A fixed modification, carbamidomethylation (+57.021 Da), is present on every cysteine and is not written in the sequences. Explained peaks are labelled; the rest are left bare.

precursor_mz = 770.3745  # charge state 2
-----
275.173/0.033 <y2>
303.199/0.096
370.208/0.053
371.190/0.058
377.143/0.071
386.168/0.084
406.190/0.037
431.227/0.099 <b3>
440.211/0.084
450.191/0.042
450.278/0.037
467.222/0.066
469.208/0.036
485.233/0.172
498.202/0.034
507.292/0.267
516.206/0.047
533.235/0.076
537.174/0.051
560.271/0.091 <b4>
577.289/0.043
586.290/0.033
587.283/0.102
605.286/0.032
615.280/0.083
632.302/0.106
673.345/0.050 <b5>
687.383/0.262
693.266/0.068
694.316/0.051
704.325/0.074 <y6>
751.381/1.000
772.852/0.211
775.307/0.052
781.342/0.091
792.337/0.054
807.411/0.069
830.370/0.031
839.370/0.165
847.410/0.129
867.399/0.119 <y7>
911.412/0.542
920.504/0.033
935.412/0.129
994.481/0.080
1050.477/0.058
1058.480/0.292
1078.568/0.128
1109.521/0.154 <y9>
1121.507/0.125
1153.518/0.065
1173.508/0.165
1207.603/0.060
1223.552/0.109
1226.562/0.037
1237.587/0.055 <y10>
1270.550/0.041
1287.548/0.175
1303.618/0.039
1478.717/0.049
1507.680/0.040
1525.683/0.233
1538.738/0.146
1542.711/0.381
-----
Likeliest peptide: [+26.0157]-YLQEIYNSNNQK - 40% or other - 60%
Precursor neutral mass: 1538.734 Da

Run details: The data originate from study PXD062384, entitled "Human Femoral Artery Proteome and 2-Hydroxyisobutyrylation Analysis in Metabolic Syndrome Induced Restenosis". This sample is of Homo sapiens origin. The sample was digested using trypsin. Spectra were acquired on timsTOF Pro. Fragment m/z values are singly charged equivalents where a charge could be assigned, and as recorded otherwise.